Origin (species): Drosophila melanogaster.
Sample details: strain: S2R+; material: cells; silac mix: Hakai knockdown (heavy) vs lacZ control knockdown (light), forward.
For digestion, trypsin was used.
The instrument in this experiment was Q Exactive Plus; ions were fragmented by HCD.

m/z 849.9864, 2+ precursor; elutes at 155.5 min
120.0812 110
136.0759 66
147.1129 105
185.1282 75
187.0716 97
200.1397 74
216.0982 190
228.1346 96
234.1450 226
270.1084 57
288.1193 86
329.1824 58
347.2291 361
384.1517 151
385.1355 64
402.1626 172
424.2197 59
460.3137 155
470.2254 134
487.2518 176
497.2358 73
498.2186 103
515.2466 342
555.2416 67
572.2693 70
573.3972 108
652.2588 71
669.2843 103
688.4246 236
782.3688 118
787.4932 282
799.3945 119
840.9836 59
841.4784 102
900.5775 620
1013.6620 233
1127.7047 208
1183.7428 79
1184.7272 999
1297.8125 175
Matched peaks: {"147.1129": "y1+", "187.0716": "b2+", "200.1397": "int(NL-CO)", "216.0982": "int(TN)", "228.1346": "int(NL)", "234.1450": "y2+", "270.1084": "b3-H2O+", "288.1193": "b3+", "329.1824": "int(TNL)", "347.2291": "y3+", "384.1517": "b4-H2O+", "385.1355": "b4-NH3+", "402.1626": "b4+", "460.3137": "y4+", "487.2518": "a5+", "497.2358": "b5-H2O+", "498.2186": "b5-NH3+", "515.2466": "b5+", "555.2416": "b6-NH3+", "572.2693": "b6+", "573.3972": "y5+", "669.2843": "b7-NH3+", "688.4246": "y6+", "782.3688": "b8-NH3+", "787.4932": "y7+", "799.3945": "b8+", "840.9836": "p-H2O++", "841.4784": "p-NH3++", "900.5775": "y8+", "1013.6620": "y9+", "1127.7047": "y10+", "1184.7272": "y11+", "1297.8125": "y12+"}
Best candidate: ADTNLGNILVN[Deamidated]LILSK
Chance of being right: 0.99
Modified residues: deamidation on N11 | Molecular formula: C75H131N19O25 | Theoretical neutral mass: 1697.9564 Da | Error: +1.1 ppm | Cleavages seen: 14 of 15 | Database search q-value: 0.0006 | Species: Drosophila melanogaster | Precursor neutral mass: 1697.958 Da